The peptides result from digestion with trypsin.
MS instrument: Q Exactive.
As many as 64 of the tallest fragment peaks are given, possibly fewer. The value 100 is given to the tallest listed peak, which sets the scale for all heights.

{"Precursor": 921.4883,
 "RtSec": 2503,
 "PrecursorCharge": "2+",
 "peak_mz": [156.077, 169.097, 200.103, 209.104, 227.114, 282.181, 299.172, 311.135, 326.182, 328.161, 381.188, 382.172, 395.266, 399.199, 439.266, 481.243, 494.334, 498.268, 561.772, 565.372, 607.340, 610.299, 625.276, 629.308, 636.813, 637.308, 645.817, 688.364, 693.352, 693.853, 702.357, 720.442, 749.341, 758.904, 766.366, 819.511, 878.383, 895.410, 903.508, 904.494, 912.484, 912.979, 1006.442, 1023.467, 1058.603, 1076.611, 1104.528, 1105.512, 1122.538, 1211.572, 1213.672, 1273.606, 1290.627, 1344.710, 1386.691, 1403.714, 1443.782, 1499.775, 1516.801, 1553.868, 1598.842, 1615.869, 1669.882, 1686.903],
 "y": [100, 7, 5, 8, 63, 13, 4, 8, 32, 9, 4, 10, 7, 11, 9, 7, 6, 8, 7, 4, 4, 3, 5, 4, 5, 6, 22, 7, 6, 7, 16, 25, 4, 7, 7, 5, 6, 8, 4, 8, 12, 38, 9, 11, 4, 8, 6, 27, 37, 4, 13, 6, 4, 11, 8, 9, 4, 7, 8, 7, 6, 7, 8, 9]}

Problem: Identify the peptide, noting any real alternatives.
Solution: QAQAVMHEQVPALIVAH, near certain

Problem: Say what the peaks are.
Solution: 156.077 -> y_1 | 169.097 -> internal PA | 200.103 -> b_2 | 209.104 -> y_2-H2O | 227.114 -> y_2 | 282.181 -> internal PAL | 299.172 -> internal QAV | 311.135 -> b_3-NH3 | 326.182 -> y_3 | 328.161 -> b_3 | 381.188 -> b_4-H2O | 382.172 -> b_4-NH3 | 395.266 -> internal PALI | 399.199 -> b_4 | 439.266 -> y_4 | 481.243 -> b_5-NH3 | 494.334 -> internal PALIV | 498.268 -> b_5 | 561.772 -> b_10^2 | 565.372 -> internal PALIVA | 607.340 -> y_11^2 | 610.299 -> b_11^2 | 629.308 -> b_6 | 636.813 -> b_12-H2O^2 | 637.308 -> b_12-NH3^2 | 645.817 -> b_12^2 | 693.352 -> b_13-H2O^2 | 693.853 -> b_13-H2O^2+i | 702.357 -> b_13^2 | 720.442 -> y_7 | 749.341 -> b_7-NH3 | 758.904 -> b_14^2 | 766.366 -> b_7 | 819.511 -> y_8 | 878.383 -> b_8-NH3 | 895.410 -> b_8 | 912.484 -> parent-H2O^2 | 912.979 -> parent-NH3^2 | 1006.442 -> b_9-NH3 | 1023.467 -> b_9 | 1058.603 -> y_10-H2O | 1076.611 -> y_10 | 1104.528 -> b_10-H2O | 1105.512 -> b_10-NH3 | 1122.538 -> b_10 | 1213.672 -> y_11 | 1273.606 -> b_12-NH3 | 1290.627 -> b_12 | 1344.710 -> y_12 | 1386.691 -> b_13-NH3 | 1403.714 -> b_13 | 1443.782 -> y_13 | 1499.775 -> b_14-NH3 | 1516.801 -> b_14 | 1598.842 -> b_15-NH3 | 1615.869 -> b_15 | 1669.882 -> b_16-NH3 | 1686.903 -> b_16

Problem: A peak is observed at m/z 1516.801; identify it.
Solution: The peak at m/z 1516.801 is b_14: the first 14 residues (QAQAVMHEQVPALI), charge 1+.